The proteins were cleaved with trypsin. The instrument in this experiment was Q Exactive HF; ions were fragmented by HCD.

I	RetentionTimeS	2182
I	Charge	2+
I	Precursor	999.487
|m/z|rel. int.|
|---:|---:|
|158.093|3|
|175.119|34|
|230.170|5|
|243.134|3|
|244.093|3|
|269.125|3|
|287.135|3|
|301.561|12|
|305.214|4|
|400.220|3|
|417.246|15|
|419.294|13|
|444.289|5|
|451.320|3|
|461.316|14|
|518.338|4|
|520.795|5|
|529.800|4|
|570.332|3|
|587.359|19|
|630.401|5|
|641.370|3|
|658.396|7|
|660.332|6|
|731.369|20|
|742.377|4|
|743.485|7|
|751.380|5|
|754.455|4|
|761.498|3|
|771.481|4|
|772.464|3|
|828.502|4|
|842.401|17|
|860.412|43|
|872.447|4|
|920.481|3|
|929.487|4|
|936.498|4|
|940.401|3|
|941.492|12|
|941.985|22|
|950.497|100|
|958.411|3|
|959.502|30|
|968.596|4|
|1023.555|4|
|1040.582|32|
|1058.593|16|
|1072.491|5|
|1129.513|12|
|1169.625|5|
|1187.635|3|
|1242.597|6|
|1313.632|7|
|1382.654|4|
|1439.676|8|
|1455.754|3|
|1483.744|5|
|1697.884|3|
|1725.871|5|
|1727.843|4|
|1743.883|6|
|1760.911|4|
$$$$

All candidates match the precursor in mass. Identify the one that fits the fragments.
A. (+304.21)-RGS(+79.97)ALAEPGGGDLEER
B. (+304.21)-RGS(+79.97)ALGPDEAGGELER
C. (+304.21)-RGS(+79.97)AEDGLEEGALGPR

B; (+304.21)-RGS(+79.97)ALGPDEAGGELER. The counts of b and y ions that match are 6 for A, 11 for B and 7 for C.

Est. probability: 99%
Peak annotations: 950.497: parent-H3PO4++, 860.412: y8, 175.119: y1, 1040.582: b8-H3PO4, 731.369: y7, 587.359: b3-H3PO4, 842.401: y8-H2O, 417.246: y3, 461.316: b1, 1129.513: y11, 1439.676: y15-H3PO4, 1313.632: y13, 658.396: b4-H3PO4, 1242.597: y12, 660.332: y6, 1072.491: y10, 1725.871: b15-H3PO4, 520.795: b8-H3PO4++, 1483.744: b13-H3PO4, 1169.625: b9-H3PO4, 742.377: b13-H3PO4++, 771.481: b5-H3PO4, 305.214: whole tag, 828.502: b6-H3PO4, 518.338: b2, 1382.654: y14-H3PO4, 158.093: y1-NH3, 400.220: y3-NH3, 958.411: y9-NH3, 243.134: EL internal, 287.135: y2-NH3, 244.093: GGE internal